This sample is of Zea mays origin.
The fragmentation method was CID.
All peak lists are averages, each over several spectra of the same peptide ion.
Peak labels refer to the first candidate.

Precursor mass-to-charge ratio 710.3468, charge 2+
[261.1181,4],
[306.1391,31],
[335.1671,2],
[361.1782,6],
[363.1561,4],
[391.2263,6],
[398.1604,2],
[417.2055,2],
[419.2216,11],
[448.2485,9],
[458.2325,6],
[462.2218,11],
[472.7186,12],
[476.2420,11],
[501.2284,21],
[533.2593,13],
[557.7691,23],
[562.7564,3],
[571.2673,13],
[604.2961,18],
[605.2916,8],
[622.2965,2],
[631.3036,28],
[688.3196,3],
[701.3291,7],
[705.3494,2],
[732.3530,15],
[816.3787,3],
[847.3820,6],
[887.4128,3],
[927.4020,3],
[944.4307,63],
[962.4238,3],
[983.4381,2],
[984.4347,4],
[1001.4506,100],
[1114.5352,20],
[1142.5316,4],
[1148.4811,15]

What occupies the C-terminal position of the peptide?
Arginine, written R.

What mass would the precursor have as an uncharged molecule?
1418.679 Da, which is the difference m/z − 1.00728 multiplied by 2.

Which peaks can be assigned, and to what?
b3 = 306.1391, y3 = 361.1782, a4 = 391.2263, GPDQ internal = 398.1604, b4 = 419.2216, a5 = 448.2485, b5-H2O = 458.2325, y4 = 462.2218, y9^2 = 472.7186, b5 = 476.2420, y10^2 = 501.2284, y5 = 533.2593, y11^2 = 557.7691, y6 = 604.2961, y6+i = 605.2916, y12-H2O^2 = 622.2965, y12^2 = 631.3036, b7 = 688.3196, parent-H2O^2 = 701.3291, y7 = 732.3530, b8 = 816.3787, y8 = 847.3820, b9 = 887.4128, y9-NH3 = 927.4020, y9 = 944.4307, y10-H2O = 983.4381, y10 = 1001.4506, y11 = 1114.5352

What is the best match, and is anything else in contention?
SAFLGPDQAATEGR
Confidence: confident, 99%
Lower-ranked matches: n/a

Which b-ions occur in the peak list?
b3, b4, b5, b7, b8 and b9.

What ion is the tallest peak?
The annotation at m/z 1001.4506 is y10, which stands for the last 10 residues (GPDQAATEGR), charge 1+.

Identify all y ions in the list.
y3, y4, y5, y6, y7, y8, y9, y10, y11 and y12.

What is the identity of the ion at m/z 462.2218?
The peak at m/z 462.2218 is y4: the last 4 residues (TEGR), charge 1+.